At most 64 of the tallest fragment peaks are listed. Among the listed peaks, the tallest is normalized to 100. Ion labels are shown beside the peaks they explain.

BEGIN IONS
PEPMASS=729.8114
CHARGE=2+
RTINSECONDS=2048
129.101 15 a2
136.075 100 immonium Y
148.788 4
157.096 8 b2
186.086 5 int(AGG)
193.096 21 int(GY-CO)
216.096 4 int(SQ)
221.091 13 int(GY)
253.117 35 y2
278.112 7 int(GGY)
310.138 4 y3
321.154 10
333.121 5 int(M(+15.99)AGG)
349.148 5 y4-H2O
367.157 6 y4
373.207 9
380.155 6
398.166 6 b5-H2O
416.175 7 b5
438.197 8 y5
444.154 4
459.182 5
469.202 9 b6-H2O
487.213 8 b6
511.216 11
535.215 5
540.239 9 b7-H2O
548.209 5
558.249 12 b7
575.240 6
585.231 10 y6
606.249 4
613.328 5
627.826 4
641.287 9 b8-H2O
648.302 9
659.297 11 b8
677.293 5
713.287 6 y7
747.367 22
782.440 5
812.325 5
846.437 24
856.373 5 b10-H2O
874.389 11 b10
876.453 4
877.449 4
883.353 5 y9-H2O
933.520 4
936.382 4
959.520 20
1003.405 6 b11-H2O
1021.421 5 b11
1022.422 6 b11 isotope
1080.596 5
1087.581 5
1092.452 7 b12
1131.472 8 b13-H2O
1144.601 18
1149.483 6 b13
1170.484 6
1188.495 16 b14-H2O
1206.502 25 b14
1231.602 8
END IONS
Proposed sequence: GVGSN(+0.98)AATSQM(+15.99)AGGYA, strong, 95%
PTMs: deamidation on N5 and oxidation on M11 | Theoretical neutral mass: 1457.6093 Da | Explained intensity: 65% | Backbone bonds with an ion: 11 of 15 | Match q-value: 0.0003 | Protein match: Plasmolipin (PLLP, Q9Y342) | Location: 167-182 | Order not fixed by the main ion series: G1-V2, G3-N5, Y15-A16

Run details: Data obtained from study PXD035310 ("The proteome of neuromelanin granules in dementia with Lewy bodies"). Sampled organism(s): Homo sapiens. Digested with trypsin. The instrument in this experiment was Orbitrap Fusion Lumos; ions were fragmented by HCD.